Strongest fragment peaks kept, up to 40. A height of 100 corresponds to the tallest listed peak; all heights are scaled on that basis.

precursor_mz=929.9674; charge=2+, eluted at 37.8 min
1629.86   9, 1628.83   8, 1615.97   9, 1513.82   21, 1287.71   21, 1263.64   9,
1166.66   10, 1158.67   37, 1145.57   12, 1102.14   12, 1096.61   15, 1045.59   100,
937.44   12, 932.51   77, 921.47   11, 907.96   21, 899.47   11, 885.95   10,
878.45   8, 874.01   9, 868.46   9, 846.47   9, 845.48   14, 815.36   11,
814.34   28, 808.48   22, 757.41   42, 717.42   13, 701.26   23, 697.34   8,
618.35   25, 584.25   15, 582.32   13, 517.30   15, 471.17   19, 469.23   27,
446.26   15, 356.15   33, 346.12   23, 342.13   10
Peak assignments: {"y4": 446.26, "y5": 517.30, "y6": 618.35, "y7": 717.42, "y8": 845.48, "y9": 932.51, "y10": 1045.59, "y11": 1158.67, "y12": 1287.71, "y14": 1513.82, "y14 2+": 757.41, "y15": 1628.83, "b3": 346.12, "b6": 701.26, "b7": 814.34, "internal-EDP": 342.13, "internal-PEE": 356.15, "internal-PEEI": 469.23, "internal-EDPE": 471.17, "internal-PEEII": 582.32}
Potential peptides: {"TEDPEEIISQVTAGIEK": 0.99}
Molecular formula: C79H131N19O32 | Calculated mass: 1857.9208 Da | Mass error: -0.3 ppm | Bonds covered: 11 of 16 | Source protein: UDP-N-acetylmuramoyl-L-alanyl-D-glutamate--2,6-diaminopimelate ligase (murE, Q1D0S5) | Protein positions: 414-430 | Neutral mass: 1857.920 Da | Order not fixed by the main ion series: T1-E2, P4-E5, G14-K17

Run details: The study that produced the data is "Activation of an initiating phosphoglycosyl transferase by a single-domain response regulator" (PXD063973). Sample: Myxococcus xanthus DK 1622. Conditions of this sample: strain: DK1622 background; material: cells. The digesting enzyme was trypsin. Peptides were fragmented with HCD and the spectra were recorded on Orbitrap Exploris 480.